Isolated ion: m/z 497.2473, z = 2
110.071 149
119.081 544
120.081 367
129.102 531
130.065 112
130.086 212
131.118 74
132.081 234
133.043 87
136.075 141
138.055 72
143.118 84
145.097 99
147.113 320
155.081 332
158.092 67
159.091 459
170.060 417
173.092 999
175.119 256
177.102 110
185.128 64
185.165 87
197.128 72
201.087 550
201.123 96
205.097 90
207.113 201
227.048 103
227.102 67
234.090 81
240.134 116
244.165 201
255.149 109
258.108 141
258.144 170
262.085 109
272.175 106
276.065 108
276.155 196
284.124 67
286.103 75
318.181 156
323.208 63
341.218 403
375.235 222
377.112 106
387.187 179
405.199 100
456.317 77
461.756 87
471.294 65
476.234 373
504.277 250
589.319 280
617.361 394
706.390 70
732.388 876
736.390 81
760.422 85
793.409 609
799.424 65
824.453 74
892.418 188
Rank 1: AEGFLAEEK, probability 99%
Mods: none | Error: -1.4 ppm | Order taken from the database: A1-E2
Marked peaks:
mz,ion
173.092,a2+
793.409,y7+
201.087,b2+
129.102,y1-H2O+
476.234,y4+
120.081,imm(F)
147.113,y1+
589.319,y5+
130.086,y1-NH3+
276.155,y2+
387.187,y3-H2O+
258.144,y2-H2O+
318.181,int(GFL)
258.108,b3+
405.199,y3+
736.390,y6+

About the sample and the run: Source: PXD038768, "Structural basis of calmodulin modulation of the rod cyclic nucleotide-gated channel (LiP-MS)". Organism of origin: Bos taurus. Sample conditions: material: rod outer segment membranes. The protein sample was treated with trypsin for digestion. Instrument used: Orbitrap Exploris 480. Fragmentation used: HCD.